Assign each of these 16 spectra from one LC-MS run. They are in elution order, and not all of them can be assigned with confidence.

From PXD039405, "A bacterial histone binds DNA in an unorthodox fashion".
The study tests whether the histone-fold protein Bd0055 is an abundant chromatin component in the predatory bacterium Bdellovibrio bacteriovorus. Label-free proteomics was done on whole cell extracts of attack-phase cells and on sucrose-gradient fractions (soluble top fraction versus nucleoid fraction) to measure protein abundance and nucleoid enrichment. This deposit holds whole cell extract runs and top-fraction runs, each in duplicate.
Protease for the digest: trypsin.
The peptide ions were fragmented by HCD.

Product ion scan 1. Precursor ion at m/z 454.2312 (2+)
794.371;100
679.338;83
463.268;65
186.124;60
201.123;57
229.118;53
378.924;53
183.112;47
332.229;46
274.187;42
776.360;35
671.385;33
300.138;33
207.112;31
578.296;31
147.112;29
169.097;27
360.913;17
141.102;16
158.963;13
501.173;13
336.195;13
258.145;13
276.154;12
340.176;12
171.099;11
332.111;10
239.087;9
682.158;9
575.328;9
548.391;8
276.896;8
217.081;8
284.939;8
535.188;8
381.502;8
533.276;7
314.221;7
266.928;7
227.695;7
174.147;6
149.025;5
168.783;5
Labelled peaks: y1 = 147.112 | y2 = 332.229 | y3 = 463.268 | y4 = 578.296 | y5 = 679.338 | y5++ = 340.176 | y6 = 794.371 | b2 = 229.118 | y6-H2O = 776.360 | a2 = 201.123 | int(DT) = 217.081 | int(DTD) = 332.111
Best match: LDTDMK(cam)K - 0.75

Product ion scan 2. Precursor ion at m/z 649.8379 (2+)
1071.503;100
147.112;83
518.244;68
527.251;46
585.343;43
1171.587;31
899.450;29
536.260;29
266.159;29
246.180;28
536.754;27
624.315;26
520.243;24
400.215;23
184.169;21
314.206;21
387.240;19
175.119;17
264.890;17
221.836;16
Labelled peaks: y1 = 147.112 | y2 = 246.180 | y9 = 899.450 | y11 = 1071.503 | y11++ = 536.260 | b4 = 400.215 | b6 = 624.315 | b11++ = 527.251 | b11-H2O++ = 518.244
Best match: KVGDSHN(deam)GGISVK - 0.65

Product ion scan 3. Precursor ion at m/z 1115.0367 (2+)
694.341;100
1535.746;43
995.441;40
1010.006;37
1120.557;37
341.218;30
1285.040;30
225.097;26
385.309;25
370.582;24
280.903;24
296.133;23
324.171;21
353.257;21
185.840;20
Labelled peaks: y6 = 694.341 | y9 = 995.441 | b2 = 225.097 | b3 = 296.133 | b10 = 1120.557
Best match: HSAIISTC(cam)LHLGEDPTGYEK with an M+1 precursor - 0.90

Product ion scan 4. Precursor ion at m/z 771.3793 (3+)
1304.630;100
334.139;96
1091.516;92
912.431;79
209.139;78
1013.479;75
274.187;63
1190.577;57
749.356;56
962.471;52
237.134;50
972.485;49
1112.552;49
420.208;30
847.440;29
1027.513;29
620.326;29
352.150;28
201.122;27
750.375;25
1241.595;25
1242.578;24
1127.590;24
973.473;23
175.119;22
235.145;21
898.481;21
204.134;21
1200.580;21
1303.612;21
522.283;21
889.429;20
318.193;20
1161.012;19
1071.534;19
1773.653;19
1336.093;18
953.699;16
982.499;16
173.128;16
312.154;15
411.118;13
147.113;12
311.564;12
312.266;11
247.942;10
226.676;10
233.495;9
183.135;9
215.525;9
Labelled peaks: y1 = 147.113 | y2 = 204.134 | y4 = 420.208 | y6 = 620.326 | y7 = 749.356 | y8 = 912.431 | y9 = 1013.479 | y10 = 1112.552 | y11 = 1241.595 | b2 = 201.122 | b10 = 972.485 | b11 = 1071.534 | b12 = 1200.580 | a2 = 173.128
Best match: VTGSK(cam)VGNDGVEVTYESLTDGK - 0.65

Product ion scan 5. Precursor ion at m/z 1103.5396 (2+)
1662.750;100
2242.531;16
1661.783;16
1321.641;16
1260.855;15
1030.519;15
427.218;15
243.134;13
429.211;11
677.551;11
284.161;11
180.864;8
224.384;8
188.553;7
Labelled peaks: y10 = 1030.519 | y12 = 1321.641 | y15 = 1662.750 | b2 = 243.134 | b4-H2O = 427.218
Best match: LETTVPDEYQGSAVGQIN(deam)QR - 0.35; or LETTVPDEYQGSAVGQ(deam)INQR - 0.10; or LETTVPDEYQGSAVGQINQ(deam)R - 0.10
Same sequence; the site is what is uncertain.

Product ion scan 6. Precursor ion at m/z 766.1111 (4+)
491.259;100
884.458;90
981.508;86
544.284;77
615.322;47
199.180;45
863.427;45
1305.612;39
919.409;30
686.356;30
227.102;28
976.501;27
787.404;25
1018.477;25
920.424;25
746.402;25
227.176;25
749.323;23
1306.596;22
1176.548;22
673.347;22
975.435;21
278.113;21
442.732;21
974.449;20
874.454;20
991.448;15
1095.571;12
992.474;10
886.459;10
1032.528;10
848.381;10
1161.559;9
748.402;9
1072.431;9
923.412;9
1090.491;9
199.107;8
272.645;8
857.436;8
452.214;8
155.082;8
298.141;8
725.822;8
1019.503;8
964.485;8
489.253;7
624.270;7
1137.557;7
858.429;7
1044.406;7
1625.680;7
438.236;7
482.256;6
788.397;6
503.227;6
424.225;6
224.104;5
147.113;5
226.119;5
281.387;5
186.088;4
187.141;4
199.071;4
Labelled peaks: y5 = 544.284 | y5++ = 272.645 | y6 = 615.322 | y7 = 686.356 | y8 = 787.404 | y9 = 884.458 | y9++ = 442.732 | y10 = 981.508 | y10++ = 491.259 | b2 = 278.113 | b9 = 920.424 | y10-NH3 = 964.485 | y10-H2O++ = 482.256 | b7-NH3 = 749.323 | int(PG) = 155.082 | int(NA) = 186.088 | int(PT) = 199.107 | int(APG) = 226.119 | int(PE) = 227.102 | int(APE) = 298.141 | int(PPTAA) = 438.236 | int(PGAPE) = 452.214
Best match: YNVGFNAPGAPEAGATNGYNNPPTAAPGNTR with an M+1 precursor - 0.85; or YNVGFNAPGAPEAGATN(deam)GYNNPPTAAPGNTR - 0.05
The extra dalton could be deamidation or an isotope peak.

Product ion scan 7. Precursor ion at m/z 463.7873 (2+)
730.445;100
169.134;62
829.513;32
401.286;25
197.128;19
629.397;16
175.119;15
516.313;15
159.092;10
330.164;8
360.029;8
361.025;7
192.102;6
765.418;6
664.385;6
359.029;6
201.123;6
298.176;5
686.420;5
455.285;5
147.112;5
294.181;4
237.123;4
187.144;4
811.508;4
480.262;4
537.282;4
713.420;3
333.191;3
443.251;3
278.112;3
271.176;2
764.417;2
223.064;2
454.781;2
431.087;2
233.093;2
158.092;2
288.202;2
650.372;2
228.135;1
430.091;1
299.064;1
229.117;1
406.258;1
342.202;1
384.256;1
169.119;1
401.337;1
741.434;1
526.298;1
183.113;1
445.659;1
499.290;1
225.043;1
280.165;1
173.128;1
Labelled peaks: y1 = 175.119 | y2 = 288.202 | y3 = 401.286 | y4 = 516.313 | y5 = 629.397 | y6 = 730.445 | y7 = 829.513 | b2 = 197.128 | b3 = 298.176 | y1-NH3 = 158.092 | y2-NH3 = 271.176 | y3-NH3 = 384.256 | y4-NH3 = 499.290 | y6-NH3 = 713.420 | y7-H2O = 811.508 | y7-H2O++ = 406.258 | b3-H2O = 280.165 | a2 = 169.134 | prec-H2O++ = 454.781 | int(VT-CO) = 173.128 | int(VT-H2O) = 183.113 | int(VT) = 201.123 | int(LD) = 229.117 | int(TLD) = 330.164 | int(LDL) = 342.202 | int(TLDL) = 443.251 | int(LDLL) = 455.285
Best match: PVTLDLLR - 0.99

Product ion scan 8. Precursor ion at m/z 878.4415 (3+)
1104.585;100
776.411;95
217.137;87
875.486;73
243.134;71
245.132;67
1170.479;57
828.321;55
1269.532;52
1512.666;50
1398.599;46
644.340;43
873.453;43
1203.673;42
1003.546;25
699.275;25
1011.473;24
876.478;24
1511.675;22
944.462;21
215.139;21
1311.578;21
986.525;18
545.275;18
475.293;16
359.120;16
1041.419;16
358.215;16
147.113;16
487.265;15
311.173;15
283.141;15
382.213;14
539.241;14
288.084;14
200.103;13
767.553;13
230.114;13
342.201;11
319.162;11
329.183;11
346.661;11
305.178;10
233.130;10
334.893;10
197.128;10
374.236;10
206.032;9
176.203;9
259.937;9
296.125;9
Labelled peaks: y1 = 147.113 | y4 = 374.236 | y5 = 475.293 | y8 = 776.411 | y9 = 875.486 | y10 = 1003.546 | y11 = 1104.585 | y12 = 1203.673 | b5 = 545.275 | b6 = 644.340 | b8 = 873.453 | y10-NH3 = 986.525 | a2 = 233.130 | int(TAG) = 230.114 | int(PAN) = 283.141 | int(GN(deam)D) = 288.084 | int(VTQ-H2O) = 311.173 | int(VTQ) = 329.183 | int(AGN(deam)D) = 359.120 | int(PANV) = 382.213
Best match: YPANVVTQAGN(deam)DAQVTQVSDVTAGVK - 0.60; or YPANVVTQAGNDAQVTQVSDVTAGVK with an M+1 precursor - 0.10; or YPANVVTQAGNDAQ(deam)VTQVSDVTAGVK - 0.10
The extra dalton could be deamidation or an isotope peak.

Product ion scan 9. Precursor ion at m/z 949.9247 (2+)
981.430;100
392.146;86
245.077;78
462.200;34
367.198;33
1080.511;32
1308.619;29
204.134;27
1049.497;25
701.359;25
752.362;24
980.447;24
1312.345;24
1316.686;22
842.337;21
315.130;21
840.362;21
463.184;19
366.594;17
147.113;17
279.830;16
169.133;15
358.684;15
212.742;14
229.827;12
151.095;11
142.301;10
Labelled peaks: y1 = 147.113 | y2 = 204.134 | y3 = 367.198 | y7 = 752.362 | y9 = 981.430 | y10 = 1080.511 | y12 = 1308.619 | b2 = 245.077 | b3 = 392.146 | b4 = 463.184 | int(AQD) = 315.130 | int(FAQD) = 462.200
Best match: DEFAQDLVNN(deam)NEAAYGK - 0.70; or DEFAQDLVN(deam)NNEAAYGK - 0.20; or DEFAQDLVNNN(deam)EAAYGK - 0.05
Same sequence; the site is what is uncertain.

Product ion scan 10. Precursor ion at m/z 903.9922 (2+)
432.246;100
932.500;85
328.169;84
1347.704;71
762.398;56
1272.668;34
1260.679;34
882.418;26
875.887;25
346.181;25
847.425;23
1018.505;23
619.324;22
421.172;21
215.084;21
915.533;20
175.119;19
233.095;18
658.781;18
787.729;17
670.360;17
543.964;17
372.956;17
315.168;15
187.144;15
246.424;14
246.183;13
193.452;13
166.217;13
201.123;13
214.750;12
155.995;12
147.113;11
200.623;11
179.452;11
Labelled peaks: y1 = 147.113 | y4 = 432.246 | y8 = 762.398 | y10 = 932.500 | y14 = 1260.679 | y15 = 1347.704 | b2 = 233.095 | b3 = 346.181 | b2-H2O = 215.084 | b3-H2O = 328.169 | int(LS) = 201.123
Best match: MTLLSTGAVGIGTTAPTSK with an M+1 precursor - 0.90

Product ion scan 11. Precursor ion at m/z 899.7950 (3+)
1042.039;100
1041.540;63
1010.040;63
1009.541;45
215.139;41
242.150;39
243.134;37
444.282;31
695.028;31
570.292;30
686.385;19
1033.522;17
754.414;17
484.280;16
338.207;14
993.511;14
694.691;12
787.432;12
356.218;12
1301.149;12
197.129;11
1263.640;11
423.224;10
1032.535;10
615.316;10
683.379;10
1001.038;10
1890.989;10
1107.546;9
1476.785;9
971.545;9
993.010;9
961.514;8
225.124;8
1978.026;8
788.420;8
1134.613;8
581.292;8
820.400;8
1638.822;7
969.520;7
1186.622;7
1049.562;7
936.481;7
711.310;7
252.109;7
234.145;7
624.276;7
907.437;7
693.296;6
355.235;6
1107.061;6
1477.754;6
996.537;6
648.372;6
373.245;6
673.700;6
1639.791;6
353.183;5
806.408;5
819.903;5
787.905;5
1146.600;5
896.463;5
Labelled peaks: y2 = 234.145 | y4 = 444.282 | y6 = 648.372 | y8 = 896.463 | y9 = 1033.522 | y10 = 1146.600 | y19++ = 993.010 | y20++ = 1041.540 | y21++ = 1107.061 | b2 = 243.134 | b3 = 356.218 | b4 = 484.280 | b5 = 615.316 | y9-CH4SO = 969.520 | y20-CH4SO++ = 1009.541 | y20-H2O++ = 1032.535 | b2-H2O = 225.124 | b3-H2O = 338.207 | a2 = 215.139 | int(PPGT) = 353.183 | int(IIQ) = 355.235 | int(PPGTVE) = 581.292 | y19++ isotope = 993.511 | y20-CH4SO++ isotope = 1010.040 | y20++ isotope = 1042.039
Best match: EIIQMPPGTVEAGQVIHTM(ox)GFPLSK with an M+1 precursor - 0.75; or EIIQMPPGTVEAGQ(deam)VIHTM(ox)GFPLSK - 0.10
The extra dalton could be deamidation or an isotope peak.

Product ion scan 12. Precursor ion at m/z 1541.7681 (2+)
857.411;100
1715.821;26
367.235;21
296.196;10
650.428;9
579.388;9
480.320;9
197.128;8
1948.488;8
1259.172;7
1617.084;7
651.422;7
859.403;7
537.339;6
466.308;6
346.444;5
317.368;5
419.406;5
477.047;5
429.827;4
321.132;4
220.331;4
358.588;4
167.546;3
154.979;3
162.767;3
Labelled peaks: y8 = 857.411 | y16 = 1715.821 | b5 = 480.320 | b6 = 579.388 | b7 = 650.428 | int(PV) = 197.128 | int(PVV) = 296.196 | int(GIPV) = 367.235
Best match: LGIPVVAIADTN(deam)SDPESVDFAIPGNDDAIR - 0.30; or LGIPVVAIADTNSDPESVDFAIPGNDDAIR with an M+1 precursor - 0.25
The extra dalton could be deamidation or an isotope peak.

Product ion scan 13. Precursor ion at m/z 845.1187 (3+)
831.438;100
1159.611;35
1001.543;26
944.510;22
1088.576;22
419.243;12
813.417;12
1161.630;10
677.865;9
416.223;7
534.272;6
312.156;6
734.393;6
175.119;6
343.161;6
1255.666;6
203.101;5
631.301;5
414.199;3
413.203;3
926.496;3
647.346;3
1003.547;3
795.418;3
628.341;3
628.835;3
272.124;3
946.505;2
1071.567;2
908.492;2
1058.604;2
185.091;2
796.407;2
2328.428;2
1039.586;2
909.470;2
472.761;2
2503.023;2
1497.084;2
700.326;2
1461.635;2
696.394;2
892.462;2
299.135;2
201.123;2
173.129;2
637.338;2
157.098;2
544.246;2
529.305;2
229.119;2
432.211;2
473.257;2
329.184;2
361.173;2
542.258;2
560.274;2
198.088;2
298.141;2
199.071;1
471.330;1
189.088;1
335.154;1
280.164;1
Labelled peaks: y1 = 175.119 | y3 = 419.243 | y4 = 534.272 | y5 = 647.346 | y6 = 734.393 | y7 = 831.438 | y7++ = 416.223 | y8++ = 472.761 | y9 = 1001.543 | y10 = 1088.576 | y11 = 1159.611 | b2 = 203.101 | b4 = 361.173 | b5 = 432.211 | b6 = 560.274 | b7 = 631.301 | b10 = 944.510 | y10-NH3 = 1071.567 | b2-H2O = 185.091 | b3-H2O = 272.124 | b4-H2O = 343.161 | b5-H2O = 414.199 | b6-H2O = 542.258 | b8-H2O = 700.326 | b9-H2O = 813.417 | b10-H2O = 926.496 | b11-H2O = 1039.586 | b13-H2O = 1255.666 | int(SL-CO) = 173.129 | int(TS) = 189.088 | int(SL) = 201.123 | int(LD) = 229.119 | int(ASGI) = 329.184 | int(PSID) = 413.203 | int(PSIDM) = 544.246
Best match: TTSAAQASLILDTVASGIPSIDMLR with an M+2 precursor - 0.99

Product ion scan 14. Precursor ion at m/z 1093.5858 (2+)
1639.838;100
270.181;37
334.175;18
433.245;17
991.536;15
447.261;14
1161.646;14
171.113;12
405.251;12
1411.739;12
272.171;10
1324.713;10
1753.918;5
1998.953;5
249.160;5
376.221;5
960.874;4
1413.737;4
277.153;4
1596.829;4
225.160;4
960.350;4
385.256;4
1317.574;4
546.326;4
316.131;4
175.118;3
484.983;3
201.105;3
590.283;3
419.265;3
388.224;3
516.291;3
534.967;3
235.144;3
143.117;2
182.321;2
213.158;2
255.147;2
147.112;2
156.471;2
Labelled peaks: y1 = 175.118 | y2 = 272.171 | y3 = 385.256 | y4 = 516.291 | y9 = 991.536 | y11 = 1161.646 | y12 = 1324.713 | y13 = 1411.739 | y15 = 1639.838 | b2 = 171.113 | b3 = 270.181 | b4 = 433.245 | b5 = 546.326 | y2-NH3 = 255.147 | a2 = 143.117 | a4 = 405.251 | int(YI-CO) = 249.160 | int(YI) = 277.153 | int(PMS) = 316.131 | int(AVY) = 334.175 | int(VYI) = 376.221 | int(AVYI) = 447.261
Best match: VAVYIPMSYGLGGFTLMIPR with an M+1 precursor - 0.99

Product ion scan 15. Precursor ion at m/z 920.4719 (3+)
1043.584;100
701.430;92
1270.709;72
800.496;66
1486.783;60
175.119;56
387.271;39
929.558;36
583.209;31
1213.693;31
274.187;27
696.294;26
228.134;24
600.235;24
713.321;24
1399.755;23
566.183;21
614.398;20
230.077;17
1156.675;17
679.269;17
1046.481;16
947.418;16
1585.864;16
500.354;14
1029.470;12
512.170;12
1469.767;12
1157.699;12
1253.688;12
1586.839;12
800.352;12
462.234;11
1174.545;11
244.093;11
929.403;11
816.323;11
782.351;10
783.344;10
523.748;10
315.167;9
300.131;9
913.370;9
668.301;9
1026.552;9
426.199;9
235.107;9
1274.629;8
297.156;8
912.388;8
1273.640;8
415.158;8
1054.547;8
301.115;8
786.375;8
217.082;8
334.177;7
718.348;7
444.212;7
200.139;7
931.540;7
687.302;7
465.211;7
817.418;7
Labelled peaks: y1 = 175.119 | y2 = 274.187 | y3 = 387.271 | y4 = 500.354 | y5 = 614.398 | y6 = 701.430 | y7 = 800.496 | y9 = 1043.584 | y10 = 1156.675 | y11 = 1213.693 | y12 = 1270.709 | y13 = 1399.755 | y14 = 1486.783 | y15 = 1585.864 | b2 = 230.077 | b3 = 301.115 | b4 = 415.158 | b6 = 600.235 | b7 = 713.321 | b8 = 800.352 | b9 = 947.418 | b10 = 1046.481 | b11 = 1174.545 | y9-NH3 = 1026.552 | y12-NH3 = 1253.688 | y14-NH3 = 1469.767 | b5-NH3 = 512.170 | b6-NH3 = 583.209 | b7-NH3 = 696.294 | b8-H2O = 782.351 | b9-H2O = 929.403 | b10-NH3 = 1029.470 | int(VQ-CO) = 200.139 | int(SE) = 217.082 | int(VQ) = 228.134 | int(SF) = 235.107 | int(NE) = 244.093 | int(QVS-H2O) = 297.156 | int(ANN) = 300.131 | int(QVS) = 315.167 | int(SFV) = 334.177 | int(SFVQ) = 462.234
Best match: NN(deam)ANNAISFVQVSEGGLNEVSNILVR - 0.85; or N(deam)NANNAISFVQVSEGGLNEVSNILVR - 0.10
Same sequence; the site is what is uncertain.

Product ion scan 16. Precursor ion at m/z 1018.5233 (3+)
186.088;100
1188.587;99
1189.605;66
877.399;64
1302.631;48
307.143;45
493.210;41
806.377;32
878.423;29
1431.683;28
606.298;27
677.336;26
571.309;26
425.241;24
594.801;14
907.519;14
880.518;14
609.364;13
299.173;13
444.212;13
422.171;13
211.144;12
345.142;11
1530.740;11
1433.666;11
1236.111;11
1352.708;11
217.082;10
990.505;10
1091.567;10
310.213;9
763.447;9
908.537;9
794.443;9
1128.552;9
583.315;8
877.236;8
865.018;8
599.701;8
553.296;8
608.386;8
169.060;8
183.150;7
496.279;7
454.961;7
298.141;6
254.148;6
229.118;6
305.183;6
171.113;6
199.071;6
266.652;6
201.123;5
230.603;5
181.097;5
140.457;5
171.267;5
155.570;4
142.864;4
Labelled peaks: y2 = 307.143 | y3 = 422.171 | y4 = 493.210 | y5 = 606.298 | y6 = 677.336 | y7 = 806.377 | y8 = 877.399 | y9 = 990.505 | y11 = 1188.587 | y11++ = 594.801 | y12 = 1302.631 | y13 = 1431.683 | y14 = 1530.740 | b2 = 186.088 | b3 = 299.173 | b6 = 608.386 | b8 = 794.443 | b9 = 907.519 | b2-NH3 = 169.060 | int(AV) = 171.113 | int(IP-CO) = 183.150 | int(SE-H2O) = 199.071 | int(VE-CO) = 201.123 | int(IP) = 211.144 | int(SE) = 217.082 | int(VE) = 229.118 | int(PLV) = 310.213 | int(SEQ) = 345.142 | int(PLVD) = 425.241 | int(VSEQ) = 444.212 | int(PLVDA) = 496.279 | int(PLVDAL) = 609.364
Best match: ANIPLVDALTAVSEQVENPTLAEALADC(cam)K with an M+1 precursor - 0.99